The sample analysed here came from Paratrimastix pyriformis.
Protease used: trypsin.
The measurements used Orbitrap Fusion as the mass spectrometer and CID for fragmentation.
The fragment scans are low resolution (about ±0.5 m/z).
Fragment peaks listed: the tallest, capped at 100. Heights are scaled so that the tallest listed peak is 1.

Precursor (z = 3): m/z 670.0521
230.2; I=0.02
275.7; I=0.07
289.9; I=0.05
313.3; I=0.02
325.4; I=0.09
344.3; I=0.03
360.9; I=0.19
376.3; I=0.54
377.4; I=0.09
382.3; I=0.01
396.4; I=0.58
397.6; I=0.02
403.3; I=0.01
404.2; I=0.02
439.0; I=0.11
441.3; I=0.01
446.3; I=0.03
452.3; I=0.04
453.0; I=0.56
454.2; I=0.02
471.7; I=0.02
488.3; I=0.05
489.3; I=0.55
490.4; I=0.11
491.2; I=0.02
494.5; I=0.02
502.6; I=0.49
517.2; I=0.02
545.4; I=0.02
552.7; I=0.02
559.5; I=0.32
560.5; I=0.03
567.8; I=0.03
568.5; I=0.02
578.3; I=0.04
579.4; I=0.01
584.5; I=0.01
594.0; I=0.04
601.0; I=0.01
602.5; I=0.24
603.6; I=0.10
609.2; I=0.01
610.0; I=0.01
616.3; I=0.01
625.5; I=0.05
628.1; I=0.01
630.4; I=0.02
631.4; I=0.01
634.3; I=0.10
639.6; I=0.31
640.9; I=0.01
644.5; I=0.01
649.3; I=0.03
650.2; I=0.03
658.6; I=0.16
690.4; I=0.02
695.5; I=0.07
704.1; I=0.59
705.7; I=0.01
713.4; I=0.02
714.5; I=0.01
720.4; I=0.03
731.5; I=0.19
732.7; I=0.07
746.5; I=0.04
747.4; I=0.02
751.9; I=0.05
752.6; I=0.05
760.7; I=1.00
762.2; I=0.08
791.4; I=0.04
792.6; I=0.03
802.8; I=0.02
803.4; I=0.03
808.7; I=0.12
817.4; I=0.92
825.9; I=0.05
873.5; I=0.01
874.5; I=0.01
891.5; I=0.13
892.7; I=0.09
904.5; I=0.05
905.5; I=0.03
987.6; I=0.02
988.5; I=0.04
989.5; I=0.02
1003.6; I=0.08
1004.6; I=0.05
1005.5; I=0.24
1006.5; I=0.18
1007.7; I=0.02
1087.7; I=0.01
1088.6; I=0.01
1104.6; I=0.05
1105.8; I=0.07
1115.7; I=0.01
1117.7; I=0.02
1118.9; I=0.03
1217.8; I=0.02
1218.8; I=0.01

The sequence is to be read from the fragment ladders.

With a charge of 3+, the precursor at m/z 670.0521 amounts to 2007.134 Da as a neutral molecule.

With water plus a proton (19.018) as the starting point, the y ladder from the C-terminus reads:
y1 376.3: +357.3 = K(+229.16)
y2 489.3: +113.0 = L/I
y3 602.5: +113.2 = L/I
y4 731.5: +129.0 = E
y5 891.5: +160.0 = C(+57.02)
y6 1005.5: +114.0 = N
y7 1104.6: +99.1 = V
From the last y ion up to MH+: 903.5 = a gap (residues unknown)

Reading from the N-terminal end, the b series starts at a proton (1.007):
b1 344.3: +343.3 = N with the terminal +229.16
b3 578.3: +234.0 = a gap that could be A + Y, or F + S, or H + P, or M(+15.99) + S
b4 649.3: +71.0 = A
b5 720.4: +71.1 = A
b6 791.4: +71.0 = A
b7 904.5: +113.1 = L/I
b8 1003.6: +99.1 = V
b9 1117.7: +114.1 = N

Together the steps give (tmt)-N[gap 234.0]AAALVNC(cam)ELLK(tmt), with each open stretch written as its mass. L stands for leucine or isoleucine, which have the same mass.

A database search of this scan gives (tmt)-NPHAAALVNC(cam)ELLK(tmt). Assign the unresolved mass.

234.0 Da is PH, whose residues add up to 234.112.
Whole peptide: calculated 2007.134 Da, measured 2007.134.

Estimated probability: 99%
Annotated peaks: 325.4 [b4 2+], 344.3 [b1], 360.9 [b5 2+], 376.3 [y1], 377.4 [y1 M+1], 396.4 [b6 2+], 446.3 [y5 2+], 453.0 [b7 2+], 489.3 [y2], 490.4 [y2 M+1], 502.6 [b8 2+], 559.5 [b9 2+], 578.3 [b3], 579.4 [b3 M+1], 602.5 [y3], 603.6 [y3 M+1], 639.6 [b10 2+], 649.3 [b4], 704.1 [b11 2+], 720.4 [b5], 731.5 [y4], 732.7 [y4 M+1], 760.7 [b12 2+], 791.4 [b6], 792.6 [b6 M+1], 817.4 [b13 2+], 891.5 [y5], 892.7 [y5 M+1], 904.5 [b7], 905.5 [b7 M+1], 988.5 [y6-NH3], 989.5 [y6-NH3 M+1], 1003.6 [b8], 1004.6 [b8 M+1], 1005.5 [y6], 1006.5 [y6 M+1], 1104.6 [y7], 1117.7 [b9]